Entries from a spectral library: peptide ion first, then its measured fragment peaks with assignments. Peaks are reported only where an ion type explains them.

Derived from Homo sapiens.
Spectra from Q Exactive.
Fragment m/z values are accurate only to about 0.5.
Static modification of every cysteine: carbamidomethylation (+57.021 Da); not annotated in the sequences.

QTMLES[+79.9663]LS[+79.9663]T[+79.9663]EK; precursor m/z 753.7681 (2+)
129.1 999 y(1)-H2O+
147.1 395 y(1)+
474.3 152 b(4)+
573.8 162 y(8)++
904.5 523 y(6)+
1146.6 156 y(8)+
P(correct): 0.95